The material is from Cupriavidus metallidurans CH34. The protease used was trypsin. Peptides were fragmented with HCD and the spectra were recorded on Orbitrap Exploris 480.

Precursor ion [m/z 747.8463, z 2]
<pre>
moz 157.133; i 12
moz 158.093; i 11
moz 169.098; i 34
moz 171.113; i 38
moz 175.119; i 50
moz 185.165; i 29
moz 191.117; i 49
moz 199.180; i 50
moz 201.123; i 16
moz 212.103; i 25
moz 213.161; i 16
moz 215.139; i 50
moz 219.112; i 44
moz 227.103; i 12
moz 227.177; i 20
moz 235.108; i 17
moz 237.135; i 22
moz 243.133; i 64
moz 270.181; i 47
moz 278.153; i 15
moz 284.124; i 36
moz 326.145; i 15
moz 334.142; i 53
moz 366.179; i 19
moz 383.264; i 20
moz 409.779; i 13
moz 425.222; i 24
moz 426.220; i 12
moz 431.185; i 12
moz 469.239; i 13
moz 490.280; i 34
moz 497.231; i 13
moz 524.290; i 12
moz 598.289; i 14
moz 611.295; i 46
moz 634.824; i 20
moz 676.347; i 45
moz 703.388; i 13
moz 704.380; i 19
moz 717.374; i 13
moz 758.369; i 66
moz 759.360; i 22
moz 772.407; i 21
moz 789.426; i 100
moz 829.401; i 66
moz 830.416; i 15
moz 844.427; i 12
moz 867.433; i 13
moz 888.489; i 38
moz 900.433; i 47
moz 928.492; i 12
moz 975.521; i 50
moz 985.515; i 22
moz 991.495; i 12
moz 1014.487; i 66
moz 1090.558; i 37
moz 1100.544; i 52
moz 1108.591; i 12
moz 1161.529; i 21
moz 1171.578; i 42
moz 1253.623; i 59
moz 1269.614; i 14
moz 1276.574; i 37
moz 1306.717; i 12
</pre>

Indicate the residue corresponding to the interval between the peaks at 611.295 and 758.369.
A gap of 147.074 fits phenylalanine (F), residue mass 147.068.

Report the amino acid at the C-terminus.
Arginine (R).

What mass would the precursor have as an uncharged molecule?
Using (m/z − 1.00728) × 2, the mass is 1493.678 Da.

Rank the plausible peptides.
* FADFNAAFGFMTR [99%]

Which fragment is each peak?
ion	m/z
y1-NH3	158.093
y1	175.119
a2	191.117
b2	219.112
b3	334.142
y5	611.295
y6	758.369
y7	829.401
y8	900.433
y9	1014.487
y10	1161.529
y11	1276.574
Likely co-fragmented peptide: LLPADGGVTFVFMK [z=2] - b2 227.177, y2 278.153, y3 425.222, y4 524.290, y6 772.407, y8 928.492, y9 985.515, y10 1100.544, y11 1171.578